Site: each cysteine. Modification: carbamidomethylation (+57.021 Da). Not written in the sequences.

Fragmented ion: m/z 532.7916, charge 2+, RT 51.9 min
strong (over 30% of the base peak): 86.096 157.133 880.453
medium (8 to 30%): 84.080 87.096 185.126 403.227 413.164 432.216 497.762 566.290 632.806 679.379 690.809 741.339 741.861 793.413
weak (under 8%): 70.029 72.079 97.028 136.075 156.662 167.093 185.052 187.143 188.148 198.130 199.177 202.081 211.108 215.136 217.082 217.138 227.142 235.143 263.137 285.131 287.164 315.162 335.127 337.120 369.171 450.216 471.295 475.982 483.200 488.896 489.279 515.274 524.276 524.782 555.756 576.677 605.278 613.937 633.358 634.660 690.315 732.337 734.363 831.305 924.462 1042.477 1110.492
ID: ALSNLYLDR
Chance of being right: 0.99
Modified residues: none
Molecular formula: C47H77N13O15
Matched intensity: 52%
Source protein: S-adenosylmethionine synthase (mat, I3R5D5)
Location: 46-54
Precursor neutral mass: 1063.569 Da
Order not shown by the fragments: A1-L2, L7-R9
Fragment assignments: y3 +LDR (403.227) | y4 +Y (566.290) | y5 +L (679.379) | y6 +N (793.413) | y7 +S (880.453) | b2 +AL (185.126) | y7-NH3^2+ (432.216) | b4-NH3 (369.171) | a2 (157.133) | precursor-NH3^2+ (524.276) | int. SN (202.081) | int. LSN (315.162) | imm(L/I) (86.096) | imm(Y) (136.075) | precursor-NH3^2+ 13C (524.782)

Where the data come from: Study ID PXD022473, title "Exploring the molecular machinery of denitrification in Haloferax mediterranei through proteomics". This one is from Haloferax mediterranei ATCC 33500. Conditions of this sample: strain: R-4 (ATCC 33500); material: membrane fraction (detergent micelles); genotype: wild type; treatment: anaerobic with 50 mM nitrate (denitrifying); time: 6 days anaerobic incubation; medium: 20% salt water with 0.5% yeast extract; extract: Triton X-100 solubilised membrane proteins; method: reversed-phase peptide LC, positive ESI QTOF, Auto MS/MS. Digestion of the proteins employed trypsin. Tandem mass spectra were obtained by CID.